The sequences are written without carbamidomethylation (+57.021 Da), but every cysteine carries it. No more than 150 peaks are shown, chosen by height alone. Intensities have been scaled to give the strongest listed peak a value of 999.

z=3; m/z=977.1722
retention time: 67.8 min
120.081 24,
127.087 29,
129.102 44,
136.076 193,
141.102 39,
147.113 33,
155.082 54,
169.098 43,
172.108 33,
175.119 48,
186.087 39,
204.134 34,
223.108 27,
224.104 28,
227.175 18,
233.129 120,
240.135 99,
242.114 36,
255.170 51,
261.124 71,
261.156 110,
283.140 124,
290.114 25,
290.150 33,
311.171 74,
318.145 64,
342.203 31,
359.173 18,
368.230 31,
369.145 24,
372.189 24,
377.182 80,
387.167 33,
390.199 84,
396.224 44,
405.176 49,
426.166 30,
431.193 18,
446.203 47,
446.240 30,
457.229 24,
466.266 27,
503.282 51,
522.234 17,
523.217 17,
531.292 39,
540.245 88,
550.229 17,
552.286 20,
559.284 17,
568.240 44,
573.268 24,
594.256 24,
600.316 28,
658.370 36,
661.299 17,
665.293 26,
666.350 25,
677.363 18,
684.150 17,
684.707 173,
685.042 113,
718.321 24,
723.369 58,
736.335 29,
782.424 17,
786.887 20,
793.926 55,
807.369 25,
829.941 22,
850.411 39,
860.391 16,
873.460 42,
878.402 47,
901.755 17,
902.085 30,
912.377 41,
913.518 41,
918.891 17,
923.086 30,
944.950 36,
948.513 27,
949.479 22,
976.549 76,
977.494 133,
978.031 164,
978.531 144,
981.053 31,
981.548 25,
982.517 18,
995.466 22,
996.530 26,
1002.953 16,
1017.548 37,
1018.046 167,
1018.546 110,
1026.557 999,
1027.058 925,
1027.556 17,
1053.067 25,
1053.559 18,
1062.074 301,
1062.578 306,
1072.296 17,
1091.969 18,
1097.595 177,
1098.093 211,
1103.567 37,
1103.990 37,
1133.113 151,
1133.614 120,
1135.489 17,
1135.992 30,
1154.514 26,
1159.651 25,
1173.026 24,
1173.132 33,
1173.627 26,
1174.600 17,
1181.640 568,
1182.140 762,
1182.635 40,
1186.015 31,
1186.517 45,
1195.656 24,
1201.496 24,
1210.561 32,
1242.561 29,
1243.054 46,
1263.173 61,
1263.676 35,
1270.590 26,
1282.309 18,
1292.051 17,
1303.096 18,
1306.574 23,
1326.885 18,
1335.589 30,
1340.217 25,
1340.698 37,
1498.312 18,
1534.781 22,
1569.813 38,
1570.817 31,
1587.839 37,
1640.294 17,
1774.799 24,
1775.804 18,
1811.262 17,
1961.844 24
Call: YSGPYPAAAPPLSAPNYPTISRPLICR (probable, 90%)
Modifications: only the fixed ones
Elemental formula: C134H205N35O37S
Monoisotopic mass: 2928.4956 Da
Precursor error: -0.3 ppm
Intensity explained: 68%
Cleavages seen: 10 of 26
Protein: Fibulin-5 (FBLN5, Q9UBX5)
Protein positions: 88-114
Taxon: Homo sapiens
What each peak is: 127.09 GP-CO internal; 136.08 immonium Y; 141.10 PA-CO internal; 155.08 GP internal; 169.10 PA internal; 175.12 y1; 223.11 a2; 224.10 SGP-H2O internal; 227.18 LI internal; 233.13 PY-CO internal; 240.14 PAA internal; 242.11 SGP internal; 261.12 PY internal; 283.14 APN internal; 290.11 b3-H2O; 311.17 PAAA internal; 318.15 GPY internal; 377.18 a4; 387.17 b4-H2O; 405.18 b4; 446.20 APNY internal; 466.27 PPLSA internal; 540.25 a5; 550.23 b5-H2O; 568.24 b5; 573.27 PNYPT internal; 658.37 y5; 665.29 b6; 718.32 b7-H2O; 736.34 b7; 793.93 y13++; 807.37 b8; 850.41 a9; 860.39 b9-H2O; 878.40 b9; 1017.55 y18-H2O++; 1018.05 y18-NH3++; 1018.55 y18-NH3++ isotope; 1026.56 y18++; 1027.06 y18++ isotope; 1027.56 y18++ 2nd isotope; 1053.07 y19-H2O++; 1062.07 y19++; 1062.58 y19++ isotope; 1097.60 y20++; 1098.09 y20++ isotope; 1133.11 y21++; 1133.61 y21++ isotope; 1173.13 y22-NH3++; 1173.63 y22-NH3++ isotope; 1181.64 y22++; 1182.14 y22++ isotope; 1182.64 y22++ 2nd isotope; 1195.66 y10-NH3; 1263.17 y23++; 1263.68 y23++ isotope; 1340.22 y25++; 1569.81 y13-NH3; 1570.82 y13-NH3 isotope

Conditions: Material from Homo sapiens was analysed. MS/MS fragmentation: HCD.